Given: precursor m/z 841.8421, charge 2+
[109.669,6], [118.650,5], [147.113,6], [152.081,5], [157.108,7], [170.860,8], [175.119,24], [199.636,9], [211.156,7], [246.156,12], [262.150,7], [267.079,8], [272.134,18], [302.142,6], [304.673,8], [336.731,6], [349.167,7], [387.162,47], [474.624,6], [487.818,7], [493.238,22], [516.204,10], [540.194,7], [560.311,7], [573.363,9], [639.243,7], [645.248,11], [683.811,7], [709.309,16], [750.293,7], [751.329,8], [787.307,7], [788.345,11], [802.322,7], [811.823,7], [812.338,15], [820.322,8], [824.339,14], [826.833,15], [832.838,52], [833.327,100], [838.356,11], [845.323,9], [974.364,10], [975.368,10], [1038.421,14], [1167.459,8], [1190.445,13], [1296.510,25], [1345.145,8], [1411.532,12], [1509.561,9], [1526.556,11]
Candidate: RDDEEAEESESSGSR 0.99
Mods: none
Molecular formula: C62H99N21O34
Monoisotopic mass: 1681.6663 Da
Mass error: +2.0 ppm
Intensity explained: 66%
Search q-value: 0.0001
Fragment annotation:
y(1)-H2O+: 157.11
y(1)+: 175.12
y(2)+: 262.15
b(2)+: 272.13
y(3)-NH3+: 302.14
b(3)+: 387.16
y(5)+: 493.24
b(4)+: 516.20
b(11)++: 639.24
b(5)+: 645.25
y(7)+: 709.31
precursor-H2O++: 832.84
precursor-NH3++: 833.33
y(8)+: 838.36
b(7)+: 845.32
b(8)+: 974.36
b(8)+ M+1: 975.37
y(10)+: 1038.42
y(11)+: 1167.46
b(10)+: 1190.45
y(12)+: 1296.51
y(13)+: 1411.53
y(14)-NH3+: 1509.56
y(14)+: 1526.56

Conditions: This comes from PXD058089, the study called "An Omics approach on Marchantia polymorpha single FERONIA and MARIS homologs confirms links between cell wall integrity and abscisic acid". This sample is of Marchantia polymorpha origin. The study compares Marchantia polymorpha knock-down mutants of the FERONIA homolog (Mpfer-1) and the MARIS homolog (Mpmri-1) with wild-type Tak-1 and Tak-2 by transcriptomics and proteomics. It asks how these cell wall integrity components regulate defense and abscisic acid responses. Experimental condition: run type: fraction series; material: thallus with rhizoids; pooled conditions: Tak-1, Tak-2, Mpfer-1, Mpmri-1; extract: strong cation exchange fractionation; fraction: SCX fraction 5. Peptides were produced with trypsin as the protease. Precursors were fragmented using HCD; instrument: Q Exactive Plus.